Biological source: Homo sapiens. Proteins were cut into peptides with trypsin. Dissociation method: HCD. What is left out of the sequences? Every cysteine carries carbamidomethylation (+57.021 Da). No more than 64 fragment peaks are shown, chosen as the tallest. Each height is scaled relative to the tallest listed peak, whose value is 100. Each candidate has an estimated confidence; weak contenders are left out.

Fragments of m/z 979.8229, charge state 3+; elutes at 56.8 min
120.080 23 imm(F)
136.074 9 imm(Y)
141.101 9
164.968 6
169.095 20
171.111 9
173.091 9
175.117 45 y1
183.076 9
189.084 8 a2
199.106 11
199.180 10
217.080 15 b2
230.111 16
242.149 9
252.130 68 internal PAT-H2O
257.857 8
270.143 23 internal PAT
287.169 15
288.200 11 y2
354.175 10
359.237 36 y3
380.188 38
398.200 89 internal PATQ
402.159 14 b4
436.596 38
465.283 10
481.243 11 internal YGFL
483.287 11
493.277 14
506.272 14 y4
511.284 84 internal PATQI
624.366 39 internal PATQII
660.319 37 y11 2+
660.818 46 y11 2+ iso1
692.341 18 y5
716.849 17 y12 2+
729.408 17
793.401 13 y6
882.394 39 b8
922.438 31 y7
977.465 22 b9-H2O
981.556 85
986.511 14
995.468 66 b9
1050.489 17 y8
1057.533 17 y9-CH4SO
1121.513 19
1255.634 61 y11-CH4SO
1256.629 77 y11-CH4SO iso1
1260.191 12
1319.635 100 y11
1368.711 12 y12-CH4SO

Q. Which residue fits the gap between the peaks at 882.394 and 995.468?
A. Subtraction gives 113.074, which matches the residue mass of leucine or isoleucine (L/I) (113.084).

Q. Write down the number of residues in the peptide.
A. Length: 26 residues.

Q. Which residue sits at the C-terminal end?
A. The residue is arginine (R).

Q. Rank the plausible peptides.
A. DTGQYGFLLPATQIIPTAQETWM[+15.9949]ALR
Certainty: confident
Close rivals: none close

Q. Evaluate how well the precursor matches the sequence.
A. The theoretical value, m/z 979.8320, yields a relative error of -9.3 ppm.

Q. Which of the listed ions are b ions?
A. b2, b4, b8 and b9.

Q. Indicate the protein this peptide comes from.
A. Carboxypeptidase A5 (CPA5, Q8WXQ8), residues 400 to 425.